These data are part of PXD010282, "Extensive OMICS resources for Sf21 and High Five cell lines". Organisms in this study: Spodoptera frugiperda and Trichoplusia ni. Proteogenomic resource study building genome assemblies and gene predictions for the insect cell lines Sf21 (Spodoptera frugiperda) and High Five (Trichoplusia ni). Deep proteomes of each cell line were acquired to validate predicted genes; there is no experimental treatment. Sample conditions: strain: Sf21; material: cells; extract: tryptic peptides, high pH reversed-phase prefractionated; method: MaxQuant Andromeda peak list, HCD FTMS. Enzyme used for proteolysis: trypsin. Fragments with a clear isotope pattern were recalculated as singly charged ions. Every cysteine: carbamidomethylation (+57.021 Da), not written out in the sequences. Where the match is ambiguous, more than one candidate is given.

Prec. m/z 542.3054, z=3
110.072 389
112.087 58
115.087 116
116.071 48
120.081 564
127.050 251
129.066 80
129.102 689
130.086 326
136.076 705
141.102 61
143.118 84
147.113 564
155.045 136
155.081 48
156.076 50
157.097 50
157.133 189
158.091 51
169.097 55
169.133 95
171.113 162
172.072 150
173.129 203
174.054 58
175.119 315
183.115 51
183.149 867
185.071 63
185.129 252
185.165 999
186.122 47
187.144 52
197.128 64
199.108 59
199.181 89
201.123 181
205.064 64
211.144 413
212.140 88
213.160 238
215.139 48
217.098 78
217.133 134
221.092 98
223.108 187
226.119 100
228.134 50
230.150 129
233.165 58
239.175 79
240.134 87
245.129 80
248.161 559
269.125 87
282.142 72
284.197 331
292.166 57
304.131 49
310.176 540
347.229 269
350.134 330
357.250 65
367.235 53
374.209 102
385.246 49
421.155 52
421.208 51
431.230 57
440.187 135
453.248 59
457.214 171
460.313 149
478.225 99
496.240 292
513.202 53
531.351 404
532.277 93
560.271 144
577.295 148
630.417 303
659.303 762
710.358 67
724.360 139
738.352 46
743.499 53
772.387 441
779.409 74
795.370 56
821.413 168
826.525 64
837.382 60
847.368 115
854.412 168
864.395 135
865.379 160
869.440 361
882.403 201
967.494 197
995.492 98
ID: GNERPPSGSLVALVTK, 0.99
Chemical formula: C70H121N21O23
Calculated mass: 1623.8944 Da
Precursor mass error: -0.0 ppm
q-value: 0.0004
Assignments:
112.087,imm(R-NH3)
116.071,y2-NH3(2+)
129.102,y1-H2O
130.086,y1-NH3
147.113,y1
155.045,b2-NH3
172.072,b2
230.150,y2-H2O
248.161,y2
269.125,b5-NH3(2+)
282.142,int. PPS
284.197,int. LVA
347.229,y3
385.246,int. ALVT
440.187,b4-NH3
457.214,b4
460.313,y4
531.351,y5
630.417,y6
710.358,a7
738.352,b7
743.499,y7
795.370,b8
854.412,a9
864.395,b9-H2O
865.379,b9-NH3
882.403,b9
967.494,a10
995.492,b10